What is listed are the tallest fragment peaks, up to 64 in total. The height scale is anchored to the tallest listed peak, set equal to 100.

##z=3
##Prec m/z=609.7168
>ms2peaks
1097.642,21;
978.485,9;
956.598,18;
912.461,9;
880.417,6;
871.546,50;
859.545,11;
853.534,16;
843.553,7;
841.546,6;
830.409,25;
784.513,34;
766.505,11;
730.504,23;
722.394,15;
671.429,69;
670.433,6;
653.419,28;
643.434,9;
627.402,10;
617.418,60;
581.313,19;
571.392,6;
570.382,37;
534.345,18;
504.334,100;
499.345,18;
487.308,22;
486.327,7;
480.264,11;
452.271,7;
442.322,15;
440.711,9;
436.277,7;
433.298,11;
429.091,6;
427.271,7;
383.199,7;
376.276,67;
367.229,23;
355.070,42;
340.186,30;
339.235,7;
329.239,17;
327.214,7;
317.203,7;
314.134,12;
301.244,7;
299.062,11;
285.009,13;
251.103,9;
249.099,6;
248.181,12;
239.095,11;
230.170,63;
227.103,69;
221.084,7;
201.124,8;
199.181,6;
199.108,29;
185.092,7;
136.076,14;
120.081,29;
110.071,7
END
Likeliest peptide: (+229.16)-VLGATLSPELIQK(+229.16) [almost certain, 99%]
Molecular formula: C78[13C]8H149N17[15N]2O23; Precursor error: +0.2 ppm; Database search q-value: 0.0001; Observed mass: 1826.129 Da; Residues the ladder does not order: none
Peak assignments: 504.334: y2; 227.103: int. PE; 671.429: b5; 376.276: y1; 230.170: whole tag; 617.418: y3; 871.546: b7; 570.382: b4; 784.513: b6; 340.186: int. PEL; 199.108: int. PE-CO; 653.419: b5-H2O; 730.504: y4; 487.308: y2-NH3; 1097.642: b9; 956.598: y6; 499.345: b3; 329.239: b1; 853.534: b7-H2O; 442.322: b2; 314.134: int. SPE; 859.545: y5; 766.505: b6-H2O; 643.434: a5; 201.124: int. LS; 185.092: int. SP; 486.327: y2-H2O; 301.244: a1; 843.553: a7

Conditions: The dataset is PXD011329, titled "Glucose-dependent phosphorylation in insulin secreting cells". The sample was sourced from Rattus norvegicus. The enzyme used for digestion was trypsin. Instrument | LTQ Orbitrap Elite.